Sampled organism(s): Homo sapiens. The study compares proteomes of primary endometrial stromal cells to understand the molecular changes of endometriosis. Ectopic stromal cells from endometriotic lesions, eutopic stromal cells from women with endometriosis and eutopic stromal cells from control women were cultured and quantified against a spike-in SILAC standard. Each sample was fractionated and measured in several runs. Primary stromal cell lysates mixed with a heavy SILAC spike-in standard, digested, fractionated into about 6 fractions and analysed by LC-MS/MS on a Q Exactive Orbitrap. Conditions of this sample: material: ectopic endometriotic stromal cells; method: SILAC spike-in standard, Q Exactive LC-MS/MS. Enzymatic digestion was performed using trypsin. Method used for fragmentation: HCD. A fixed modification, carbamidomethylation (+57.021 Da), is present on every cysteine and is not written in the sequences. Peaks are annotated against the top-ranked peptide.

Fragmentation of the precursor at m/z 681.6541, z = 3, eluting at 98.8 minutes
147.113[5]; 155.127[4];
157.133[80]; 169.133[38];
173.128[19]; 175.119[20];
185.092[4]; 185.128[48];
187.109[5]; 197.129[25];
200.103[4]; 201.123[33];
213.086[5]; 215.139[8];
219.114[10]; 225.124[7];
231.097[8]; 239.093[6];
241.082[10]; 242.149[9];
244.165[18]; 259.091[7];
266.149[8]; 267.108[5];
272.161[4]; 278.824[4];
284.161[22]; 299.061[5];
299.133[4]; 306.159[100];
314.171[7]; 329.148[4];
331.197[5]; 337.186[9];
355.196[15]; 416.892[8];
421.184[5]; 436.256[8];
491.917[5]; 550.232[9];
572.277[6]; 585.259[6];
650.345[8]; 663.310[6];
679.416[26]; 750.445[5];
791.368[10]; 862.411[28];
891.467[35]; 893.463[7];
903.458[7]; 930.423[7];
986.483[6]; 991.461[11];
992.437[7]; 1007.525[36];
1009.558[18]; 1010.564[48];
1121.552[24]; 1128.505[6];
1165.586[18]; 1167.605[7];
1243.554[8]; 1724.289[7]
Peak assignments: 175.12 is y_1+ +R, 306.16 is y_2+ +M, 421.18 is y_3+ +D, 550.23 is y_4+ +Q(deam), 663.31 is y_5+ +I, 791.37 is y_6+ +Q, 862.41 is y_7+ +A, 991.46 is y_8+ +E, 1128.51 is y_9+ +H, 185.13 is b_2+ +AL, 314.17 is b_3+ +E, 267.11 is y_4-NH3++, 157.13 is a_2+, 329.15 is int EAQ
Likeliest peptide: ALEEETKNHEAQIQ(deam)DMR
Certainty: confident, 99%
Mods: deamidation on Q14
Molecular formula: C83H135N25O33S
Calculated monoisotopic mass: 2041.9375 Da
Precursor error: +1.5 ppm
Bonds covered: 11 of 16
Protein match: Myosin-10 (MYH10, P35580)
Protein positions: 1182-1198
Protein's organism: Homo sapiens
Order not fixed by the main ion series: A1-L2, E4-N8